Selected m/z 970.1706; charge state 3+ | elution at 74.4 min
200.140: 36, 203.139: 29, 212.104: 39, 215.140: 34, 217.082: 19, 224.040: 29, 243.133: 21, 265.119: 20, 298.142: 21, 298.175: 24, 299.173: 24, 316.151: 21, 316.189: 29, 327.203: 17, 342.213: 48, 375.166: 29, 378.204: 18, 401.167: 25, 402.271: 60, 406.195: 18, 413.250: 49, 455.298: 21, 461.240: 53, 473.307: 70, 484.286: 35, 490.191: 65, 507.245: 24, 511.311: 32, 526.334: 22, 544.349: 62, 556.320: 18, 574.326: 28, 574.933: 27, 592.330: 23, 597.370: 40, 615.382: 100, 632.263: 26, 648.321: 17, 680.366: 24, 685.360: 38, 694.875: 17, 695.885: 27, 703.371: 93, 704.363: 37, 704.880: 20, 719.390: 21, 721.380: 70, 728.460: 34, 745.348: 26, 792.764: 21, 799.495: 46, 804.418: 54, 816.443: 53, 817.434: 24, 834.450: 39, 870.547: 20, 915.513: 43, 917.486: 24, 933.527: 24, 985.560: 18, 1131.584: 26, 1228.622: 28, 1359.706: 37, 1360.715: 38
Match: TITYLEIVSEVGDEPNYDAAIAAAKAAL
Probability correct: 0.99
Modified residues: none
Theoretical neutral mass: 2907.4753 Da
Matched intensity: 71%
Bond coverage: 16 of 27
Protein: Thiol peroxidase (tpx, A0A2Z6B1W3)
Measured neutral mass: 2907.490 Da
Peptide ends: one end was not made by the enzyme
Ion assignments: 203.139 -> y2 | 402.271 -> y4 | 473.307 -> y5 | 544.349 -> y6 | 615.382 -> y7 | 728.460 -> y8 | 799.495 -> y9 | 870.547 -> y10 | 985.560 -> y11 | 1359.706 -> y14 | 680.366 -> y14++ | 215.140 -> b2 | 316.189 -> b3 | 592.330 -> b5 | 721.380 -> b6 | 834.450 -> b7 | 933.527 -> b8 | 484.286 -> y11-H2O++ | 298.175 -> b3-H2O | 461.240 -> b4-H2O | 574.326 -> b5-H2O | 703.371 -> b6-H2O | 816.443 -> b7-H2O | 915.513 -> b8-H2O | 1131.584 -> b10-H2O | 200.140 -> int(AK) | 212.104 -> int(PN) | 217.082 -> int(SE) | 243.133 -> int(LE) | 265.119 -> int(TY) | 316.151 -> int(VSE) | 327.203 -> int(AAIA) | 342.213 -> int(AAAK) | 375.166 -> int(PNY) | 378.204 -> int(ITY) | 401.167 -> int(EVGD) | 406.195 -> int(YLE) | 490.191 -> int(PNYD) | 507.245 -> int(TYLE) | 632.263 -> int(PNYDAA) | 1360.715 -> y14 iso1

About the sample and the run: Sample origin: Desulfovibrio ferrophilus. The sample: strain: IS5; material: whole cells. Digestion protease: trypsin. Data acquired on Q Exactive HF.